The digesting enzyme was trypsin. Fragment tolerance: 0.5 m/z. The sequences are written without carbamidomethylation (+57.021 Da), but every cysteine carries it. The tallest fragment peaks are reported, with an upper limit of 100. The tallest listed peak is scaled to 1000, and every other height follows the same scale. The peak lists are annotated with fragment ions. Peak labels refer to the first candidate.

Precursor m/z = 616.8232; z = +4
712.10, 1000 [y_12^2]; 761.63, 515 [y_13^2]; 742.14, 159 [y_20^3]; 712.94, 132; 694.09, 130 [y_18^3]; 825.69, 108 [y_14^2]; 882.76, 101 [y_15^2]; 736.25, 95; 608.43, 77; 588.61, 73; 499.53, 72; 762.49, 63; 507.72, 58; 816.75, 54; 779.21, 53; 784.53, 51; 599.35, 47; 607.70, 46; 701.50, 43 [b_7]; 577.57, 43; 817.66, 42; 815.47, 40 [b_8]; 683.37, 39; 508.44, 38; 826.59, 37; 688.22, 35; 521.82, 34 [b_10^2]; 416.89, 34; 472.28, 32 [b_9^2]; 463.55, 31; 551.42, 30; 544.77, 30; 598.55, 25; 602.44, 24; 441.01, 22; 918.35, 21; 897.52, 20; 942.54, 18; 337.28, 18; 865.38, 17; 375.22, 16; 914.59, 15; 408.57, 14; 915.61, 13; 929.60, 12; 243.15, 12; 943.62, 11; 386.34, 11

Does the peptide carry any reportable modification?
No, none.

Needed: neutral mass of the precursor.
Mass (neutral) 2463.264 Da, computed as (m/z − 1.00728) × 4.

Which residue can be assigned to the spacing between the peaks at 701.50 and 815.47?
The gap comes to 113.97. The residue that fits is asparagine (N), residue mass 114.04.

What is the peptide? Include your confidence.
* IKSGPFANQVGEVQEIETDKFK, probability 0.99

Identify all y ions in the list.
y12, y13, y14, y15, y18 and y20.

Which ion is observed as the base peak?
The peak at m/z 712.10 is y_12^2: the last 12 residues (GEVQEIETDKFK), charge 2+.

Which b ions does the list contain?
b7, b8, b9 and b10.